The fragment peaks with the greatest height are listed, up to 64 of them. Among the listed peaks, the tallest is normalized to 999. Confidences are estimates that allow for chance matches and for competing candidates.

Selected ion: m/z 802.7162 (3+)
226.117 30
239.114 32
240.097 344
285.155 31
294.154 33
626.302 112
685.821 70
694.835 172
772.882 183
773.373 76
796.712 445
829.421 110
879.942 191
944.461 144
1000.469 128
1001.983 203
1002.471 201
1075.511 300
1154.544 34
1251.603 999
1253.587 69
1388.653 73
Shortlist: {"QQFDETIGVHPTAAEEFVTMR": "very high, 99%"}
PTMs: none | Theoretical neutral mass: 2405.1322 Da | Intensity explained: 90% | Backbone bonds with an ion: 10 of 20 | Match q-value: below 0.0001 | Order not shown by the fragments: G8-V9, T12-V18, T19-R21
Peak annotations:
226.117 30 none
239.114 32 b2-H2O
240.097 344 b2-NH3
285.155 31 none
294.154 33 int. GVH
626.302 112 y11²⁺
685.821 70 y12-H2O²⁺
694.835 172 y12²⁺
772.882 183 y14²⁺
773.373 76 none
796.712 445 precursor-H2O³⁺
829.421 110 y15²⁺
879.942 191 y16²⁺
944.461 144 y17²⁺
1000.469 128 b18²⁺
1001.983 203 y18²⁺
1002.471 201 none
1075.511 300 y19²⁺
1154.544 34 y10
1251.603 999 y11
1253.587 69 none
1388.653 73 y12

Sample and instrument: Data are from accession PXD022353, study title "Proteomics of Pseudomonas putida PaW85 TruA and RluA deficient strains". The material is from Pseudomonas putida KT2440. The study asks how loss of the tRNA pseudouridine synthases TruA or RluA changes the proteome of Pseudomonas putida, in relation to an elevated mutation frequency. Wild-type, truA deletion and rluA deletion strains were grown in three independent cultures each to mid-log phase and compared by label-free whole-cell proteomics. Sample details: strain: PaW85 (KT2440 isogenic); material: whole cells; genotype: truA deletion; medium: M9 glucose + casamino acids; time: mid-log phase. Digestion: trypsin. These spectra were measured on LTQ Orbitrap XL.